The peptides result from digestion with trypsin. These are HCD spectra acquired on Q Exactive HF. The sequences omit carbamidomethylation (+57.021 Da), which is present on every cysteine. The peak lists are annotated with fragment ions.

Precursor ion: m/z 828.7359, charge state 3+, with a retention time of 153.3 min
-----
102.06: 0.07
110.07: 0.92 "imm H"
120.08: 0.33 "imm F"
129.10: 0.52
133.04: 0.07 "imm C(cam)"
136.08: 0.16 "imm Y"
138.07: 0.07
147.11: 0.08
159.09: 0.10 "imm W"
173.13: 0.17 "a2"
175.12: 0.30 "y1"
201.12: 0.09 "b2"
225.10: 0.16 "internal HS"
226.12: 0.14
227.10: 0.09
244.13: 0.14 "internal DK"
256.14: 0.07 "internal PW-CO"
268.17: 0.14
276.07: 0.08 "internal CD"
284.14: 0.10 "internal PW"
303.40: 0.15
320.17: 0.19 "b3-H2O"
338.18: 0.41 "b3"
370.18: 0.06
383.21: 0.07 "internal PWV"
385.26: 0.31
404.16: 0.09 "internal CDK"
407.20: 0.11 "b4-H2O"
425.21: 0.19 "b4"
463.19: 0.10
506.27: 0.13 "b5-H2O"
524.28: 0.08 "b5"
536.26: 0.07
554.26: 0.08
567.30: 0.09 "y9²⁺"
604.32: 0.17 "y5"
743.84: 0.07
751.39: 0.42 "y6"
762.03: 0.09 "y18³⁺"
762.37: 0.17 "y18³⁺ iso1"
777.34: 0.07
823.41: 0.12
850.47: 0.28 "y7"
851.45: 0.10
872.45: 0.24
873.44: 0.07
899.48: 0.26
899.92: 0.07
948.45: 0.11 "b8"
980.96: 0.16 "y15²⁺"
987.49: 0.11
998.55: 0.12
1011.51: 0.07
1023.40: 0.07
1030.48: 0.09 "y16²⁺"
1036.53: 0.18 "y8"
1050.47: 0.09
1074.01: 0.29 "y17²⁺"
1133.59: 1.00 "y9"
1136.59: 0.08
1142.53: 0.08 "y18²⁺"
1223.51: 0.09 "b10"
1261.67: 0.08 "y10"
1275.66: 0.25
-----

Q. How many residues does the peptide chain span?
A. Its length is 20 residues.

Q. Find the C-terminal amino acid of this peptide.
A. Residue: arginine (R).

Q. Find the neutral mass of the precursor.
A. Taking the proton mass 1.00728 off the m/z and then multiplying by 3 gives 2483.186 Da.

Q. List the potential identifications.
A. SLHSVYNFCDKPWVFAQMVR
Chance of being right: 99%